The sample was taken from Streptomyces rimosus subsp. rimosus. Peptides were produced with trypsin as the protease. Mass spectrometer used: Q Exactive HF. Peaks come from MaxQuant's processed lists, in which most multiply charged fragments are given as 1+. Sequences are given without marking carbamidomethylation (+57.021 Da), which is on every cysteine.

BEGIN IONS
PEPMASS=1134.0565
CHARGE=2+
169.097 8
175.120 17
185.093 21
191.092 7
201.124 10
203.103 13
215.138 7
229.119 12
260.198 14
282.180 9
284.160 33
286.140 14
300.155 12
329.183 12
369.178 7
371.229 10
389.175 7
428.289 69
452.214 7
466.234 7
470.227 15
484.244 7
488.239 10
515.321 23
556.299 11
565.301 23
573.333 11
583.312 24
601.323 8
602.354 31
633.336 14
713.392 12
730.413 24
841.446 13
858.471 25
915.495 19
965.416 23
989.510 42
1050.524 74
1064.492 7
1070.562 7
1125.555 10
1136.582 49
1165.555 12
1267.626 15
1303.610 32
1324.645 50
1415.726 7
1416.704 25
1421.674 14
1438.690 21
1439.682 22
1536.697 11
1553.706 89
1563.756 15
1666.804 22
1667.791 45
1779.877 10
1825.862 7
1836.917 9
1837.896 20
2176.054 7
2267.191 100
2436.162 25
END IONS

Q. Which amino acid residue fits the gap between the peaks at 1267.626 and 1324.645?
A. Observed difference: 57.019. Matching residue: glycine (G). Residue mass: 57.021.

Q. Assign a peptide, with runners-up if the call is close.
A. TTVEGLLDNGMFMQQSSPALK (99%)

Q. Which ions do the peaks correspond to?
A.
m/z 169.097: int(PA)
m/z 185.093: b2-H2O
m/z 201.124: int(TV)
m/z 203.103: b2
m/z 229.119: int(VE)
m/z 260.198: y2
m/z 282.180: int(PAL)
m/z 284.160: b3-H2O
m/z 286.140: int(VEG)
m/z 300.155: int(EGL)
m/z 428.289: y4
m/z 470.227: b5-H2O
m/z 488.239: b5
m/z 515.321: y5
m/z 583.312: b6-H2O
m/z 601.323: b6
m/z 602.354: y6
m/z 713.392: y7-NH3
m/z 730.413: y7
m/z 841.446: y8-NH3
m/z 858.471: y8
m/z 989.510: y9
m/z 1125.555: p-NH3++
m/z 1136.582: y10
m/z 1267.626: y11
m/z 1324.645: y12
m/z 1421.674: y13-NH3
m/z 1438.690: y13
m/z 1439.682: y13 M+1
m/z 1536.697: y14-NH3
m/z 1553.706: y14
m/z 1666.804: y15
m/z 1779.877: y16
m/z 1836.917: y17

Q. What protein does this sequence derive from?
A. Proteins of 100 residues with WXG (SRIMR7_31020, A0ABY3ZDS8), residues 36 to 56.

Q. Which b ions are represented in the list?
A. b2, b5 and b6.

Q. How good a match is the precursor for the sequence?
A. m/z calculated: 1134.0560. Resulting error: +0.5 ppm.

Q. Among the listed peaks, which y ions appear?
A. y2, y4, y5, y6, y7, y8, y9, y10, y11, y12, y13, y14, y15, y16 and y17.